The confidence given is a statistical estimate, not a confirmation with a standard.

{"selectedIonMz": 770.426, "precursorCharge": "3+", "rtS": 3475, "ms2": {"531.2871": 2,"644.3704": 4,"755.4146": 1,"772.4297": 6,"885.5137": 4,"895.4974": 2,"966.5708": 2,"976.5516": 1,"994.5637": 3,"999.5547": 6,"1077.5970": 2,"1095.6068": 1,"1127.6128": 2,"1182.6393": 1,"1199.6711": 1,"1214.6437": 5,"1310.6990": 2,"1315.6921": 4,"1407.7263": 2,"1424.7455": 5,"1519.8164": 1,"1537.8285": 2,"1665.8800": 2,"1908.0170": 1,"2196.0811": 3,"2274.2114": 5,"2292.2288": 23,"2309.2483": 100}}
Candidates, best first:
#1 [-17.0265]-QGRLDKLTVTSQNLQLENLR [99%]
Monoisotopic mass: 2308.2499 Da | Intensity explained: 83% | Cleavages seen: 10 of 19 | Measured neutral mass: 2308.256 Da | Residues the ladder does not order: Q1-T8, N18-R20
Marked peaks: y4 = 531.29, y5 = 644.37, y6 = 772.43, y7 = 885.51, b8 = 895.50, a9 = 966.57, b9-H2O = 976.55, b9 = 994.56, y8 = 999.55, b10-H2O = 1077.60, b10 = 1095.61, y9 = 1127.61, b11 = 1182.64, y10 = 1214.64, b12 = 1310.70, y11 = 1315.69, b13-NH3 = 1407.73, b13 = 1424.75, b14-H2O = 1519.82, b14 = 1537.83, b15 = 1665.88, b17 = 1908.02, precursor = 2309.25

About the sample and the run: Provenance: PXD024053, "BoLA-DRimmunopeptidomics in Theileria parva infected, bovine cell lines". Sample source (organism): Bos taurus. The peptides under study were measured in the absence of a protease digestion step.